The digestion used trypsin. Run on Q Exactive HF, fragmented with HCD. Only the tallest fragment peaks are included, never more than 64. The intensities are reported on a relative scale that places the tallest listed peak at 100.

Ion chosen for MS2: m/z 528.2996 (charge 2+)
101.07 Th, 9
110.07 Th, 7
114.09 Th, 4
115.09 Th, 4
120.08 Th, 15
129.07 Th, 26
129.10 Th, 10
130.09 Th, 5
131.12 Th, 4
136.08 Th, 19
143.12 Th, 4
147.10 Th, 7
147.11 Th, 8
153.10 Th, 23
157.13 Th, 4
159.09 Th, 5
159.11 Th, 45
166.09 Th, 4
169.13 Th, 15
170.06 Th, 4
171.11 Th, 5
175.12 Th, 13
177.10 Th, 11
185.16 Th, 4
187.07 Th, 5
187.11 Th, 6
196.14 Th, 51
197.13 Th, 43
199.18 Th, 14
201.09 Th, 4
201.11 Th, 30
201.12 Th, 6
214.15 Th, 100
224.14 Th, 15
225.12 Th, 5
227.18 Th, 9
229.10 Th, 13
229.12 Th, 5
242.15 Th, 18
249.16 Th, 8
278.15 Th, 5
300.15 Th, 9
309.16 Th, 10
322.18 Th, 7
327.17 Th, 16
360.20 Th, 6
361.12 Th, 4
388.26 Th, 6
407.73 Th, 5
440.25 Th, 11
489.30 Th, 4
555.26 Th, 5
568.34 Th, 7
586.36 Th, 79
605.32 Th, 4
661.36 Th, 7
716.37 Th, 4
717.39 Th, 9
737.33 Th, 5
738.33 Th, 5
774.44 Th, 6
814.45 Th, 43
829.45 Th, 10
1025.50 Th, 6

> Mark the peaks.
m/z 214.15: a2
m/z 586.36: y5
m/z 814.45: y7
m/z 242.15: b2
m/z 327.17: internal PTQ
m/z 224.14: b2-H2O
m/z 440.25: internal PTQL
m/z 309.16: internal PTQ-H2O
m/z 129.10: y1-H2O
m/z 717.39: y6
m/z 101.07: a1
m/z 147.11: y1
m/z 568.34: y5-H2O
m/z 322.18: b3-NH3
m/z 388.26: y3
m/z 555.26: internal PMPTQ
m/z 130.09: y1-NH3
m/z 225.12: b2-NH3
m/z 407.73: y7(2+)
m/z 489.30: y4

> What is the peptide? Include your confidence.
1) QIPMPTQLK (near certain, 99%)

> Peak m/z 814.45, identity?
The peak at m/z 814.45 is y7: the last 7 residues (PMPTQLK), charge 1+.

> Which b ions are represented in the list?
b2.

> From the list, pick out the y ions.
y1, y3, y4, y5, y6 and y7.